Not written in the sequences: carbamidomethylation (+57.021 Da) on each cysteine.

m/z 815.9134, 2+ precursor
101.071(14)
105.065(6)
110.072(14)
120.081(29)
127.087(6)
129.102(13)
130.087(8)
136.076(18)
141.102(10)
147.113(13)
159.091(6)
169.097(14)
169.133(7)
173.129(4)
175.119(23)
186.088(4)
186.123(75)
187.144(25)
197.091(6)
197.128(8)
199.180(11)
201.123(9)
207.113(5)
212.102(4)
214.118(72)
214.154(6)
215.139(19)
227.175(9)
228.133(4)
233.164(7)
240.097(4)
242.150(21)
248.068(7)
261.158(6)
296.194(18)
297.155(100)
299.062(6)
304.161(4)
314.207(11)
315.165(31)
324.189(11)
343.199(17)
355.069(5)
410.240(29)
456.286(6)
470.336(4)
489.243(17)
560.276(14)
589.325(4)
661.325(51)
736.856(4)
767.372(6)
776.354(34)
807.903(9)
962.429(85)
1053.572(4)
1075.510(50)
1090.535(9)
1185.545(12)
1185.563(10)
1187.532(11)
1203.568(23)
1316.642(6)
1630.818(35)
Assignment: NVTIQLWDTAGQER [near certain]
Mods: none
Calculated mass: 1629.8111 Da
Intensity explained: 74%
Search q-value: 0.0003
Precursor neutral mass: 1629.812 Da
Identified fragments:
101.071(14) imm. Q
105.065(6) none
110.072(14) none
120.081(29) none
127.087(6) none
129.102(13) none
130.087(8) none
136.076(18) none
141.102(10) none
147.113(13) none
159.091(6) imm. W
169.097(14) none
169.133(7) none
173.129(4) int(VT-CO)
175.119(23) y1
186.088(4) int(GQ)
186.123(75) a2
187.144(25) int(TI-CO)
197.091(6) b2-NH3
197.128(8) int(TI-H2O)
199.180(11) none
201.123(9) int(VT)
207.113(5) none
212.102(4) none
214.118(72) b2
214.154(6) int(IQ-CO)
215.139(19) int(TI)
227.175(9) none
228.133(4) none
233.164(7) none
240.097(4) none
242.150(21) int(IQ)
248.068(7) none
261.158(6) none
296.194(18) int(VTI-H2O)
297.155(100) b3-H2O
299.062(6) none
304.161(4) y2
314.207(11) int(VTI)
315.165(31) b3
324.189(11) none
343.199(17) int(TIQ)
355.069(5) none
410.240(29) b4-H2O
456.286(6) none
470.336(4) none
489.243(17) y4
560.276(14) y5
589.325(4) none
661.325(51) y6
736.856(4) none
767.372(6) none
776.354(34) y7
807.903(9) none
962.429(85) y8
1053.572(4) none
1075.510(50) y9
1090.535(9) none
1185.545(12) none
1185.563(10) y10-H2O
1187.532(11) none
1203.568(23) y10
1316.642(6) y11
1630.818(35) parent

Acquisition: Cleaved with trypsin. MS instrument: Q Exactive. Note that fragments of known charge are reported as if singly charged.